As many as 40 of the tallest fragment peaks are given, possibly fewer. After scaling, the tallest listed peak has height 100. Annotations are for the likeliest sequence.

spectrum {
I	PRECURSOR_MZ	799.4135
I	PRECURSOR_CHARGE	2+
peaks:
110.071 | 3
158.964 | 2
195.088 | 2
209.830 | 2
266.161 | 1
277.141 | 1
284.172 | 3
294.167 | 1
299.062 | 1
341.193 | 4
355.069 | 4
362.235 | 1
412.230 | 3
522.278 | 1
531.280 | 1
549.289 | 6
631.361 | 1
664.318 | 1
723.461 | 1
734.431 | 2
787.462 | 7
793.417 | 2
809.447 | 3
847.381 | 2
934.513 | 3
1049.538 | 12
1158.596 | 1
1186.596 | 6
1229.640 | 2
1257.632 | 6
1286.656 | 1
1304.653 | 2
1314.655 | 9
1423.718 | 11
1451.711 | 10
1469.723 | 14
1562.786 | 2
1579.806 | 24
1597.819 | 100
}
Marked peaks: {"110.071": "Imm-H", "266.161": "y2-H2O", "277.141": "b2-NH3", "284.172": "y2", "294.167": "b2", "341.193": "y3", "412.230": "y4", "522.278": "b4", "549.289": "y5", "664.318": "y6", "734.431": "b6", "787.462": "b7-H2O", "934.513": "b8", "1049.538": "b9", "1158.596": "a10", "1186.596": "b10", "1229.640": "a11", "1257.632": "b11", "1286.656": "y12-H2O", "1304.653": "y12", "1314.655": "b12", "1423.718": "a13", "1451.711": "b13", "1597.819": "precursor"}
What it could be:
* HRVEVIAEDHAGHK - 99%
Monoisotopic mass: 1596.8121 Da
Share of listed intensity explained: 76%
Cleavages seen: 9 of 13
Source protein: Putative subtilase family protein (NCAV_0189, A0A2K5AP55)
Position in protein: 1728-1741
Precursor neutral mass: 1596.812 Da

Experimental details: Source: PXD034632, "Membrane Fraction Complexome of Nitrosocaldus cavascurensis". In terms of species, the sample is from Candidatus Nitrosocaldus cavascurensis. Conditions of this sample: material: cell membrane fraction; medium: freshwater medium with 1 mM ammonium chloride and 1 mM pyruvate; setting: bioreactor batch culture at 68 °C, pH 7.0; extract: n-dodecyl-beta-D-maltoside solubilized membrane proteins, blue-native PAGE gel bands. Proteins were cut into peptides with trypsin. Instrument for these spectra: Q Exactive HF. Multiply charged fragments may be listed at their singly charged m/z, since the data were charge-deconvoluted.